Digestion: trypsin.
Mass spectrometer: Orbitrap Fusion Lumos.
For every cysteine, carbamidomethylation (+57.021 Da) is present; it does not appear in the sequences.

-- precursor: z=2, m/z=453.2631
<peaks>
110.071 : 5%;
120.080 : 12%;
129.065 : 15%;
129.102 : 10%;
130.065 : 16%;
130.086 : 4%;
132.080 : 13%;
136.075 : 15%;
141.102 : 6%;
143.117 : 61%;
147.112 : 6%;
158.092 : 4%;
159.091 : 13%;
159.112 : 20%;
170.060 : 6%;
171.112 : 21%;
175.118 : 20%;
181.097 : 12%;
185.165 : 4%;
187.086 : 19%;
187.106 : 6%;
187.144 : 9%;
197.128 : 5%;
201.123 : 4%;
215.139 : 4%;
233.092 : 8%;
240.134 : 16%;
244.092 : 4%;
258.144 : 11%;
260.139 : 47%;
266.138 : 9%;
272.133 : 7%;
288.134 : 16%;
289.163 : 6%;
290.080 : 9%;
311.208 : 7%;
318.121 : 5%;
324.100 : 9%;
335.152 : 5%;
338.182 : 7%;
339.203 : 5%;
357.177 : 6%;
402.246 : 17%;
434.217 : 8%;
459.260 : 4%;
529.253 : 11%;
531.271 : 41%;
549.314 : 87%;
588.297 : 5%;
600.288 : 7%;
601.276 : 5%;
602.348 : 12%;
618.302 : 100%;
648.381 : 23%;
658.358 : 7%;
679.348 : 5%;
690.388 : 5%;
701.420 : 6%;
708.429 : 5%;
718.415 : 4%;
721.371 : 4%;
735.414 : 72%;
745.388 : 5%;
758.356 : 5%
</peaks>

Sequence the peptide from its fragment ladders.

The 2+ precursor ion, m/z 453.2631, has neutral mass 904.512 Da.

y series, reading in from the C-terminus, initial value water plus a proton (19.018):
y1 175.118: +156.100 = R
y2 289.163: +114.045 = N
y3 402.246: +113.083 = L/I
y4 549.314: +147.068 = F
y5 648.381: +99.067 = V
y6 735.414: +87.033 = S
Mass difference, last y ion to MH+: 170.10 = tentatively A + V, or G + L/I, order unknown

The b ions, taken from the N-terminus, build up from a proton (1.007):
b2 171.112: +170.105 = tentatively A + V, or G + L/I, order unknown
b3 258.144: +87.032 = S

These singly charged ions give only part of the sequence: {170.105}SVFLNR. I and L are not distinguished.

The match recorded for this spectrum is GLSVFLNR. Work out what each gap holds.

170.105 = GL (calculated 170.106)
Total: 904.513 Da calculated, 904.512 Da from the precursor.

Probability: 0.99
Annotation: [(175.118, "y1"), (289.163, "y2"), (402.246, "y3"), (549.314, "y4"), (648.381, "y5"), (735.414, "y6"), (171.112, "b2"), (258.144, "b3"), (158.092, "y1-NH3"), (272.133, "y2-NH3"), (240.134, "b3-H2O"), (339.203, "b4-H2O"), (143.117, "a2"), (120.080, "imm(F)")]